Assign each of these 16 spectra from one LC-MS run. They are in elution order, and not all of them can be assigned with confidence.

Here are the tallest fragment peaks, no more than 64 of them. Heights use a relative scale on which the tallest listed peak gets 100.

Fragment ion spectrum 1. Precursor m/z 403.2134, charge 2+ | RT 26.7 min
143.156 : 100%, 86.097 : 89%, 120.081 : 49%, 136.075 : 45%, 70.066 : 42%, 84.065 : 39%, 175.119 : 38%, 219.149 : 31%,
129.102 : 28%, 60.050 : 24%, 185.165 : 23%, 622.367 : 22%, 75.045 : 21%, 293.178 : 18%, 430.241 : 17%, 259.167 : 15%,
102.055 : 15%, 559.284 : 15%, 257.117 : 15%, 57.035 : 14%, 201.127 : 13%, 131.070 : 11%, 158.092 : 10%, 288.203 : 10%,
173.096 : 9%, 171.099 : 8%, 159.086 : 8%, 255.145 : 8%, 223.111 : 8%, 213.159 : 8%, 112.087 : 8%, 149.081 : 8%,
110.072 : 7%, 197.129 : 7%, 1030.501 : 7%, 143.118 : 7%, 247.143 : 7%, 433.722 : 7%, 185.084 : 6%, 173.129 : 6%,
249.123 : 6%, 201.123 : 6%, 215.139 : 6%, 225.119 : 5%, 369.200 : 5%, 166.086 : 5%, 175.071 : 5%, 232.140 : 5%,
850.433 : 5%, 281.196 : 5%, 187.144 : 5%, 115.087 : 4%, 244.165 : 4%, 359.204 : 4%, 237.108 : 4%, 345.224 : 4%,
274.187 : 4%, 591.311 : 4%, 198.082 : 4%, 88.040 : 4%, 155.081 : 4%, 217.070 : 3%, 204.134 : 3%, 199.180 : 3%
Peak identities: 175.119 is y1; 359.204 is y3; 430.241 is y4; 559.284 is y5; 247.143 is b2; 158.092 is y1-NH3; 255.145 is y2-NH3; 219.149 is a2; 70.066 is imm. P; 102.055 is imm. E; 112.087 is imm. R-NH3; 120.081 is imm. F
Leading candidate: VFEASPR
Confidence in the match: 0.65
Other possibilities: nothing close

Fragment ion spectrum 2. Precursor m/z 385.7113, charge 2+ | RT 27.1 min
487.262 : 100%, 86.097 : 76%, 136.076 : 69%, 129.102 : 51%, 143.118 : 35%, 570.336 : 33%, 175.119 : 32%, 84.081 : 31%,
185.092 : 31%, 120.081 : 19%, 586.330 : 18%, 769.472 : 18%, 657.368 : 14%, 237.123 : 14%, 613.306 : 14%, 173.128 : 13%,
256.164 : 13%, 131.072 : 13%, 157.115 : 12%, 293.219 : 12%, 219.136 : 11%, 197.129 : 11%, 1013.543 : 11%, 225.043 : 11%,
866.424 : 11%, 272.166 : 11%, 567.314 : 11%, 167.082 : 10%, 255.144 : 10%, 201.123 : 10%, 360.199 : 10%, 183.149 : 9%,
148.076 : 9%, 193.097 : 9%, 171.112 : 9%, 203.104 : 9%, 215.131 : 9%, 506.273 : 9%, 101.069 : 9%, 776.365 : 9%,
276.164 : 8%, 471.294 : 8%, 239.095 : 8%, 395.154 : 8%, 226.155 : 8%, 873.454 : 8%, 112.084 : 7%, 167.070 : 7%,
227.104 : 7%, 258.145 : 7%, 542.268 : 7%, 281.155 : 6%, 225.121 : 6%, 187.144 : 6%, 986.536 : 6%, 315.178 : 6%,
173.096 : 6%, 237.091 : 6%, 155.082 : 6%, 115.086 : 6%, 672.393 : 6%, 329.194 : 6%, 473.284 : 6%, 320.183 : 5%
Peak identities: 175.119 is y1; 329.194 is y3; 487.262 is y5; 586.330 is y6; 657.368 is y7; 185.092 is b2; 255.144 is y2-NH3; 320.183 is y7-H2O^2; 167.082 is b2-H2O; 256.164 is a3; 258.145 is internal-VTG
Leading candidate: (ac)-AAVTGGPR
Confidence in the match: 0.85
Other possibilities: nothing close

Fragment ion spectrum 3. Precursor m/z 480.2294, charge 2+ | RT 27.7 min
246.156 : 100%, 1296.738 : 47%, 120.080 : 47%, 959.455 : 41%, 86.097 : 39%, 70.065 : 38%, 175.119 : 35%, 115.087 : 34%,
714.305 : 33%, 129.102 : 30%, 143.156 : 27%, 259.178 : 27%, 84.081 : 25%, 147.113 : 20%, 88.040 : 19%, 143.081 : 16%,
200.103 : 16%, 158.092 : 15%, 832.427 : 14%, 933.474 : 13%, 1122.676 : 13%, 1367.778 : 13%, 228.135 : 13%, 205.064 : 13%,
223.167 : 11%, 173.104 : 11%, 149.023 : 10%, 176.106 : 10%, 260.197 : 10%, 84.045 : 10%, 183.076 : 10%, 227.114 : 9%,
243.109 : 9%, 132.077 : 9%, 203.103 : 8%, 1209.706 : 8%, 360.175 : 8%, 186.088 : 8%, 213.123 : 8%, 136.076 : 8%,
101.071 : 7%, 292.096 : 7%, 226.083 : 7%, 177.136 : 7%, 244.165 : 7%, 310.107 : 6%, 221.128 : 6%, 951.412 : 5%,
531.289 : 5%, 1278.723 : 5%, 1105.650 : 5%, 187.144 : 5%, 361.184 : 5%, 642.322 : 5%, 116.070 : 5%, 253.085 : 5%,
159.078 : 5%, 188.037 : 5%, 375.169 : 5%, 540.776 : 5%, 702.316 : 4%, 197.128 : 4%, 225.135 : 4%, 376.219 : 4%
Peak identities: no ion series assigned
Leading candidate: no reliable match

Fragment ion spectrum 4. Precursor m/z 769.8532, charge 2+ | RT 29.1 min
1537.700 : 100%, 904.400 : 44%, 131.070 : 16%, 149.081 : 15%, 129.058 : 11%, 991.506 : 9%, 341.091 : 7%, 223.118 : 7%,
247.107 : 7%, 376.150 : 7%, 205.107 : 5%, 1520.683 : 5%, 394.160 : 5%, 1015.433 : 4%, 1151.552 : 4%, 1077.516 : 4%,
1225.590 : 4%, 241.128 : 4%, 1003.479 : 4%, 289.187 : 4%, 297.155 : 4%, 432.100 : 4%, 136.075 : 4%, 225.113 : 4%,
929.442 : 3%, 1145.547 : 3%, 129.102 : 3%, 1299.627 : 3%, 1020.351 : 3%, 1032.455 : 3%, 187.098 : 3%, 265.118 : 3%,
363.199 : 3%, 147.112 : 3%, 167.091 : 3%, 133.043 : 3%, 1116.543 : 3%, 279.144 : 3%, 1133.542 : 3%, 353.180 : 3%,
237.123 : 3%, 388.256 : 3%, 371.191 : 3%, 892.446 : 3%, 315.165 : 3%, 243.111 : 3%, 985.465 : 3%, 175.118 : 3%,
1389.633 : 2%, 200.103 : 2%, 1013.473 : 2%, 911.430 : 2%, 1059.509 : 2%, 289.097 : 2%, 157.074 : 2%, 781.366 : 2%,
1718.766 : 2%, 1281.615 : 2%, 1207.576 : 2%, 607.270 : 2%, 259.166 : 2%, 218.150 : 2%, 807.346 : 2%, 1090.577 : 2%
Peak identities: 175.118 is y1; 363.199 is y3; 607.270 is y5; 807.346 is y7; 904.400 is y8; 1032.455 is y9; 1145.547 is y10; 265.118 is b2; 394.160 is b3; 1015.433 is y9-NH3; 247.107 is b2-H2O; 376.150 is b3-H2O; 237.123 is a2; 297.155 is internal-QPA; 353.180 is internal-ELQ-H2O; 371.191 is internal-ELQ; 136.075 is imm. Y
Leading candidate: YTELQPAEEDTSR
Confidence in the match: 0.99
Other possibilities: nothing close
Likely co-fragmented peptide: AGAMSGLSNQSADSHSSNTATVRG [z=3] - 200.103 is b3; 892.446 is y9; 1116.543 is y11; 1389.633 is y14; 1718.766 is y17

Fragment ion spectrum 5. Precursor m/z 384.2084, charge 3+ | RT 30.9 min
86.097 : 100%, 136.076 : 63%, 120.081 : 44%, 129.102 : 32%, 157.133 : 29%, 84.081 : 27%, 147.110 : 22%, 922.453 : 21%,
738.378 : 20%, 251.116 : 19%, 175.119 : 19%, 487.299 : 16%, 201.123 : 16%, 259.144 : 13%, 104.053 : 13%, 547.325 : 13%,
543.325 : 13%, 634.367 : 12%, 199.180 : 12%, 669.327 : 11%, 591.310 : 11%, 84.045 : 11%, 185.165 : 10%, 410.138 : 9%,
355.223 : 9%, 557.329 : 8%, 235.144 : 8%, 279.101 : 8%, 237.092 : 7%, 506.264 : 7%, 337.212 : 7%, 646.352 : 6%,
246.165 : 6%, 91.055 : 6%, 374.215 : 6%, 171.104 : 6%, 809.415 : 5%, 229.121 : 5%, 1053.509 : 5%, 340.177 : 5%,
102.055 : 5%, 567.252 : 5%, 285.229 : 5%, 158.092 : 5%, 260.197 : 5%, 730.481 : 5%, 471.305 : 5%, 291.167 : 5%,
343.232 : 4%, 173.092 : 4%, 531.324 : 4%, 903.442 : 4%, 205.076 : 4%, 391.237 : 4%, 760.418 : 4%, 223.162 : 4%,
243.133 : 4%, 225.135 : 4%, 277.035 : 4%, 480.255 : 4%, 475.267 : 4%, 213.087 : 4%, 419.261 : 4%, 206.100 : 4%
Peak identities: 175.119 is y1; 531.324 is y4; 646.352 is y5; 809.415 is y6; 158.092 is y1-NH3; 199.180 is a2; 84.045 is imm. E-H2O; 84.081 is imm. K-NH3; 86.097 is imm. L/I; 102.055 is imm. E; 136.076 is imm. Y
Leading candidate: LLDYDEKVR
Confidence in the match: 0.75
Other possibilities: nothing close
Likely co-fragmented peptide: AIEVFGDKSGK [z=3] - 291.167 is y3; 419.261 is y4; 591.310 is y6; 738.378 is y7

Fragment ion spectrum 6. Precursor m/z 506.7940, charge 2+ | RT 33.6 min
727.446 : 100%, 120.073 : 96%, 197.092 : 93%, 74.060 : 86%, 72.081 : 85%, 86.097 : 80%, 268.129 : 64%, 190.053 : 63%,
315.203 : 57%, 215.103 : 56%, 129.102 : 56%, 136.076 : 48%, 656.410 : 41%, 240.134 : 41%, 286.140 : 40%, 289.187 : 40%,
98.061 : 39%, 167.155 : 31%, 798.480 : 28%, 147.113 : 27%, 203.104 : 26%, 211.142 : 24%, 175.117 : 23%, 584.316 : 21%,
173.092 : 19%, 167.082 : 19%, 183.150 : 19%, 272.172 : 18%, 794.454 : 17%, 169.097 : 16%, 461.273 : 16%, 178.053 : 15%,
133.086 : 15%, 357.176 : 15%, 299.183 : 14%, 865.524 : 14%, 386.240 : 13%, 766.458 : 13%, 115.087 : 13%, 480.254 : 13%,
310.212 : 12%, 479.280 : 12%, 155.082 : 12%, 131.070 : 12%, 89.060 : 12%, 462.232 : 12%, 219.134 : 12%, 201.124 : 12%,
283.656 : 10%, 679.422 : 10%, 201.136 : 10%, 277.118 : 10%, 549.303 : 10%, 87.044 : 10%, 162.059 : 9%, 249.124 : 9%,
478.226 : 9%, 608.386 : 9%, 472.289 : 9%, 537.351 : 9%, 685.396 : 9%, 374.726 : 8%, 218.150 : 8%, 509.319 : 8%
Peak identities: 147.113 is y1; 218.150 is y2; 685.396 is y6; 798.480 is y7; 215.103 is b2; 129.102 is y1-H2O; 201.124 is y2-NH3; 197.092 is b2-H2O; 72.081 is imm. V; 86.097 is imm. L/I
Leading candidate: VDLPDVRAK
Confidence in the match: 0.35
Other possibilities: nothing close

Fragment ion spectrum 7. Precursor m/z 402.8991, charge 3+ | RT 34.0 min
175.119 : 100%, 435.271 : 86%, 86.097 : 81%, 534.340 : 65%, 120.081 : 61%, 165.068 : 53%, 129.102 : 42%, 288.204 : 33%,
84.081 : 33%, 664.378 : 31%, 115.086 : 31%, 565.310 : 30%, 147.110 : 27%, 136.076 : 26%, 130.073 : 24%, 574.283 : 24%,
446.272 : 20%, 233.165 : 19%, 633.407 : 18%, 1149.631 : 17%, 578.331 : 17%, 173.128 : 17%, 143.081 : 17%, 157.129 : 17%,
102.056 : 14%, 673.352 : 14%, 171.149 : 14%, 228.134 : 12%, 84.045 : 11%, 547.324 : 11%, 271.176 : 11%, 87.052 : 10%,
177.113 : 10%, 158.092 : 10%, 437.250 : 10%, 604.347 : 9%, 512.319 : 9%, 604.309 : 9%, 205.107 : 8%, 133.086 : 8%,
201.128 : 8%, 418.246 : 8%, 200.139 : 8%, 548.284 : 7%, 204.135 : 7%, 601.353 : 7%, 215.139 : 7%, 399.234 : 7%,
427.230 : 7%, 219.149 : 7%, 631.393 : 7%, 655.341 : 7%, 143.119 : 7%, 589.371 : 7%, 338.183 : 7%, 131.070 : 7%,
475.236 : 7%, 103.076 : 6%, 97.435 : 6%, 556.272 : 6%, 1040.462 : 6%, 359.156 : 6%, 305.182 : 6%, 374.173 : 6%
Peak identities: 175.119 is y1; 288.204 is y2; 435.271 is y3; 534.340 is y4; 633.407 is y5; 574.283 is b6; 673.352 is b7; 158.092 is y1-NH3; 271.176 is y2-NH3; 418.246 is y3-NH3; 427.230 is b5-H2O; 556.272 is b6-H2O; 655.341 is b7-H2O; 359.156 is internal-GTAE; 84.045 is imm. E-H2O; 84.081 is imm. K-NH3; 86.097 is imm. L/I; 102.056 is imm. E; 120.081 is imm. F
Leading candidate: SKGTAEVVFIR
Confidence in the match: 0.95
Other possibilities: nothing close

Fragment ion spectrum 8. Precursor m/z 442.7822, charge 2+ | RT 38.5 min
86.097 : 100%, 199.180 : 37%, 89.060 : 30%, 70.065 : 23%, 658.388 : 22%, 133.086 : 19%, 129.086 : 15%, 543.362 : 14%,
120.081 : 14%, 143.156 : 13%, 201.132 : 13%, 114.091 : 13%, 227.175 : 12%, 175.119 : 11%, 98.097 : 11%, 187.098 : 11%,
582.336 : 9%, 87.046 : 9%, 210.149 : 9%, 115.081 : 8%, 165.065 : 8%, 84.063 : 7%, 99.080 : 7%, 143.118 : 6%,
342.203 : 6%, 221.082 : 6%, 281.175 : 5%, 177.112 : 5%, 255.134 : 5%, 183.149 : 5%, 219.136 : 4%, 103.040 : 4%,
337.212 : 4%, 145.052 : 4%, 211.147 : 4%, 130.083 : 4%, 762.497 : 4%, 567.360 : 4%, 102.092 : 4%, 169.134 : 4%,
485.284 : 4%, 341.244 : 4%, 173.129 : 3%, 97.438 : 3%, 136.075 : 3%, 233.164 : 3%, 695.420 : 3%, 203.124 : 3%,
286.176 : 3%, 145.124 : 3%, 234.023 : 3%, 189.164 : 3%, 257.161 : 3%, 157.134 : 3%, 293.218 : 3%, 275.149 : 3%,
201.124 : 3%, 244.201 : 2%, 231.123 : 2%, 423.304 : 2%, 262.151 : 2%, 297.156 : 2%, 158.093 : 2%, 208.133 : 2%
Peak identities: no ion series assigned
Leading candidate: unknown

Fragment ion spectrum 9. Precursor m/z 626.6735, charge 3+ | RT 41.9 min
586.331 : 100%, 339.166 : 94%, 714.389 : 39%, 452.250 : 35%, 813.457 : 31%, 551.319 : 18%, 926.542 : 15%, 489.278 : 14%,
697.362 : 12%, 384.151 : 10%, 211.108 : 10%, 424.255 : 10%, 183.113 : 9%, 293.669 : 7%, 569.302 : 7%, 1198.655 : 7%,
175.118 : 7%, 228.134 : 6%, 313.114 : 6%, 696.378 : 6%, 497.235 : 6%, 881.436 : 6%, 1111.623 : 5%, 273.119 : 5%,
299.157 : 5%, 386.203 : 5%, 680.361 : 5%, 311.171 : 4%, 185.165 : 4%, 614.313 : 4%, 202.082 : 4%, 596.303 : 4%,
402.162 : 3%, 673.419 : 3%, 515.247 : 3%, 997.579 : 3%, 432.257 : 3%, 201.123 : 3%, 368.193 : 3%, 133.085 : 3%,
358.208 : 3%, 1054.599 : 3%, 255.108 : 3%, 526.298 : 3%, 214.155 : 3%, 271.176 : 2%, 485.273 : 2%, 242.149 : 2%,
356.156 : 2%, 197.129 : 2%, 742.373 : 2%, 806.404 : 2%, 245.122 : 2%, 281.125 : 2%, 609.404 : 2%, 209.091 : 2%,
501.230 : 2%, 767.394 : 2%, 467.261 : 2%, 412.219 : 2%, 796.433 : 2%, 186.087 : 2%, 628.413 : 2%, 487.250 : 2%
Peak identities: no ion series assigned
Leading candidate: no confident match

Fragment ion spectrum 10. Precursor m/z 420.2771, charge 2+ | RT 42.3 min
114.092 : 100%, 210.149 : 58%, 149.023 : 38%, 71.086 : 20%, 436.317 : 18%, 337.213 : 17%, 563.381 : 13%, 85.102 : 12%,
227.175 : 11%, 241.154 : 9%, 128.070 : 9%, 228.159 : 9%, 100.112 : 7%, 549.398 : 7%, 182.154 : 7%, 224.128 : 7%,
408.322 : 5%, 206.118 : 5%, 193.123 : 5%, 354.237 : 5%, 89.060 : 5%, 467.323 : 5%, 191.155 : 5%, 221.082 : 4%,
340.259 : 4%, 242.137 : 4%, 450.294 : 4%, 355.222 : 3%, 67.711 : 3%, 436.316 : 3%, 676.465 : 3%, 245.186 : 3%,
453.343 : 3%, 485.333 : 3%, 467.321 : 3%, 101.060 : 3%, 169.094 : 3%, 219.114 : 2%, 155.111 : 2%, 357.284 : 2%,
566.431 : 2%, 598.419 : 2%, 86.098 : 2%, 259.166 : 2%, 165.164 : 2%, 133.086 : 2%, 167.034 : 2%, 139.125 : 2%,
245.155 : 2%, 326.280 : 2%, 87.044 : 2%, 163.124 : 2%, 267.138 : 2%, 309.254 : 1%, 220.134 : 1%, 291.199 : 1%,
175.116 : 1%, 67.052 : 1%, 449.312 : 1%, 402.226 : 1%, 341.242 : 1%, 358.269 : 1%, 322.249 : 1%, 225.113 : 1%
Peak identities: no ion series assigned
Leading candidate: not identified

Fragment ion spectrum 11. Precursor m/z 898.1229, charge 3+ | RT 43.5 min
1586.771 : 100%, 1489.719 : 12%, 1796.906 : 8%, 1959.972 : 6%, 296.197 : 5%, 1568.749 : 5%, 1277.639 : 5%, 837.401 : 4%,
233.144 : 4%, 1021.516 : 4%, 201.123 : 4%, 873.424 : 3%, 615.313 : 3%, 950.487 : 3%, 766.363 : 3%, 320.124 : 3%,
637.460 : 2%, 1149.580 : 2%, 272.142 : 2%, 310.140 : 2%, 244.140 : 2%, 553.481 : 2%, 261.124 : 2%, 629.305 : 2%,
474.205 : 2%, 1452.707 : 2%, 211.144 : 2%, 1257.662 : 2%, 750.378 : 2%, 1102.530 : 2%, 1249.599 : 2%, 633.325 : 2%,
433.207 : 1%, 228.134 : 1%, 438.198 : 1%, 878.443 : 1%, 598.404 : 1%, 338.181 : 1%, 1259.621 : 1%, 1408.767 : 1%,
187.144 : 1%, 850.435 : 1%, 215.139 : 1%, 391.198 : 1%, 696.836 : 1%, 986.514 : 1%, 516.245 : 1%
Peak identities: no ion series assigned
Leading candidate: no peptide assigned

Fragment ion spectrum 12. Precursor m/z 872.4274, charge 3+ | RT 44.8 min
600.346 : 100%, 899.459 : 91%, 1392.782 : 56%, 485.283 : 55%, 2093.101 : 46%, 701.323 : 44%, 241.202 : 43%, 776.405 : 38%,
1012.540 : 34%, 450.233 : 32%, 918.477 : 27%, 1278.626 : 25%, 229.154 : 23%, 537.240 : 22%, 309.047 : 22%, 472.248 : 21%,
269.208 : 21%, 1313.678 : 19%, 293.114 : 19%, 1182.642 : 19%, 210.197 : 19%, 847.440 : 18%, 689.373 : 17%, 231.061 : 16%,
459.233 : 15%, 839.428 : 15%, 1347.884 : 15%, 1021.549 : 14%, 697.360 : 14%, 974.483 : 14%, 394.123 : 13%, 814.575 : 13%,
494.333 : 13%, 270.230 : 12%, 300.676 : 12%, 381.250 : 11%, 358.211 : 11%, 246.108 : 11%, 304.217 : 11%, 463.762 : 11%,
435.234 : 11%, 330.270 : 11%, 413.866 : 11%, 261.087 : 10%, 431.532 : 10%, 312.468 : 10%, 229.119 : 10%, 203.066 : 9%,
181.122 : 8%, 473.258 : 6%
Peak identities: 600.346 is y5; 300.676 is y5^2; 899.459 is y8; 450.233 is y8^2; 1012.540 is y9; 1182.642 is y11; 1392.782 is y13; 2093.101 is y20; 231.061 is b2; 394.123 is b3; 485.283 is y4-H2O; 697.360 is y6-H2O; 847.440 is y16-H2O^2; 203.066 is a2; 293.114 is internal-YE; 381.250 is internal-PLGL; 494.333 is internal-PLGLL
Leading candidate: DDYEPGNLGFDPLGLLPSDPAERK
Confidence in the match: 0.90
Other possibilities: nothing close

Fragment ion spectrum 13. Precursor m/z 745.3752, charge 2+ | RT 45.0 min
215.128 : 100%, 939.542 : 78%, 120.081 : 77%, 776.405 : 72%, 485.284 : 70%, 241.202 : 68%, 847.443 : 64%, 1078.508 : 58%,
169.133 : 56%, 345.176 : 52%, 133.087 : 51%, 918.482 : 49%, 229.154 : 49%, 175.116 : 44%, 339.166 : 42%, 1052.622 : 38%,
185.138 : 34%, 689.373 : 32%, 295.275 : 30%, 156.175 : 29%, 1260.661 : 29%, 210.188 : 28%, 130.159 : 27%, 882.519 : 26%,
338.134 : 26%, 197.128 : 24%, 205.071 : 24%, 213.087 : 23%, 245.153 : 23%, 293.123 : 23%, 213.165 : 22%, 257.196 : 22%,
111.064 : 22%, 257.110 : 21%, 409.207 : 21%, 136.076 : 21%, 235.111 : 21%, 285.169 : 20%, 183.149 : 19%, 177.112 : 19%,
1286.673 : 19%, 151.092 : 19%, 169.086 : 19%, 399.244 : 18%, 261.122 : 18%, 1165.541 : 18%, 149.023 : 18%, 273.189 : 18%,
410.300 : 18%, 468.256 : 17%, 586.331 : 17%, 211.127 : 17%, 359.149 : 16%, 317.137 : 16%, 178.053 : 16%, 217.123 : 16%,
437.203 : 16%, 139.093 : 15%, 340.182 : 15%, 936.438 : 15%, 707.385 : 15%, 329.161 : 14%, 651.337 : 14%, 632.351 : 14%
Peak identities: no ion series assigned
Leading candidate: unidentified

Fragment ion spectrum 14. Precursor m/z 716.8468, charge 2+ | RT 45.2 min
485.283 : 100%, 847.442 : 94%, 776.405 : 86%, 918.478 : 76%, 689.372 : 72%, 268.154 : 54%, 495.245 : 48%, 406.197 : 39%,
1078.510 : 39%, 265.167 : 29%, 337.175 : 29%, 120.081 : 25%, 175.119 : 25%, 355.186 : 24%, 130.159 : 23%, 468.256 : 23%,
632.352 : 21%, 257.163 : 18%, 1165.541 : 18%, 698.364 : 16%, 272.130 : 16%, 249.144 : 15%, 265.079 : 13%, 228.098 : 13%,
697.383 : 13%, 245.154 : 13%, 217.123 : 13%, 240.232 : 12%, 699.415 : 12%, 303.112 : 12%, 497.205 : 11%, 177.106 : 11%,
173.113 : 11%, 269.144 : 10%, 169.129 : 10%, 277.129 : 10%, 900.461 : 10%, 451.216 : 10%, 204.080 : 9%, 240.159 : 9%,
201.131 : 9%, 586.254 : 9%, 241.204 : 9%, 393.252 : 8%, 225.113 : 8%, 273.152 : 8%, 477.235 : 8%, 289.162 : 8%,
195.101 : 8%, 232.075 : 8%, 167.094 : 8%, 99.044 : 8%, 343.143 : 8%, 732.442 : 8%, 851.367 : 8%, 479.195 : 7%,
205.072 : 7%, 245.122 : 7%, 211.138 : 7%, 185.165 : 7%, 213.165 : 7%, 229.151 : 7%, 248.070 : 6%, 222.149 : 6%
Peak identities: no ion series assigned
Leading candidate: unidentified

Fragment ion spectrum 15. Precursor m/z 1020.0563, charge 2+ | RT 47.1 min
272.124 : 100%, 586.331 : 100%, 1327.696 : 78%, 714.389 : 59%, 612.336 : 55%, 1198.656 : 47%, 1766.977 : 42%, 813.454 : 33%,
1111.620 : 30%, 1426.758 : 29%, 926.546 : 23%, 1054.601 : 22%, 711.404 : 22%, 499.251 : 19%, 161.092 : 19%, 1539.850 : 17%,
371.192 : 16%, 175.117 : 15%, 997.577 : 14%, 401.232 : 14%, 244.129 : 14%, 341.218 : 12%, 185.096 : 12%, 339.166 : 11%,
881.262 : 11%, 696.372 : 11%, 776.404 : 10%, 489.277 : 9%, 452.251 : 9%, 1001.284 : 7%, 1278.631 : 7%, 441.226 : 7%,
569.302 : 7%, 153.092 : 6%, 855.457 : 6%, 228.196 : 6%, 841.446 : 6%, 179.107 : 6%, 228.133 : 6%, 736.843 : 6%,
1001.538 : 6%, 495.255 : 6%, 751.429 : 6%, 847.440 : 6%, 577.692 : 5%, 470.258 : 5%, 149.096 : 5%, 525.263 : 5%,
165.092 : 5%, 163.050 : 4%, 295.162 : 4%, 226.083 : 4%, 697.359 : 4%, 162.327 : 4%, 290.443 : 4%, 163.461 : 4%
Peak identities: no ion series assigned
Leading candidate: no peptide assigned

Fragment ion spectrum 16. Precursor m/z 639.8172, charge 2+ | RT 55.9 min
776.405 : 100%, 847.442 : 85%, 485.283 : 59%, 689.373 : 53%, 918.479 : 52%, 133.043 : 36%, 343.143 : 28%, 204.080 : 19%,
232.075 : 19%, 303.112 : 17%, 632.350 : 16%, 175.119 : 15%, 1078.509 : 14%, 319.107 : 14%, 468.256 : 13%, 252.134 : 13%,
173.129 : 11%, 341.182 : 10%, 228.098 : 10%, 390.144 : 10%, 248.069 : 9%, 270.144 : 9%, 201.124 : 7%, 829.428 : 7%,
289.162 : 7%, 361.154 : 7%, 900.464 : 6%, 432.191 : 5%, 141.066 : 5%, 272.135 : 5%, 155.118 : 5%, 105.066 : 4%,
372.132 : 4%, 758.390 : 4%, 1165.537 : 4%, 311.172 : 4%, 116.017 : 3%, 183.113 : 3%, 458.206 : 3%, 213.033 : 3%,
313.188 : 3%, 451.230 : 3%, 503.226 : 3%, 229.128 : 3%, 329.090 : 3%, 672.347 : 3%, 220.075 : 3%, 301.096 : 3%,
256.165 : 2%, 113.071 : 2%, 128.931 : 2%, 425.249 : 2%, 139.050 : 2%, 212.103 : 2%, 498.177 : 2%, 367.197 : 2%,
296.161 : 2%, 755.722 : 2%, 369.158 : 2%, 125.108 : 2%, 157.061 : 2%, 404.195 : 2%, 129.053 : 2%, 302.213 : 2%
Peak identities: no ion series assigned
Leading candidate: unknown

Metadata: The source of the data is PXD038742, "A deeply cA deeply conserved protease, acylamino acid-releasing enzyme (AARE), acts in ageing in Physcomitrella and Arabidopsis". The study examines the role of acylamino acid-releasing enzymes (AARE), proteases acting on oxidized proteins, in plant ageing in the moss Physcomitrella and in Arabidopsis. Proteomics here covers immunoprecipitations of Citrine-tagged PpAARE isoforms from Physcomitrella protonema to identify the tagged protein and its interaction partners, including other AARE isoforms. Protonema extracts; anti-GFP (GFP-Trap) immunoprecipitation of Citrine-tagged AARE; SDS-PAGE band excision or on-bead trypsin digestion, C18 StageTips; nanoLC-MS/MS on Orbitrap Q Exactive Plus; Mascot and MaxQuant label-free quantification. Sample details: organism: Physcomitrella patens. The proteins were cleaved with trypsin.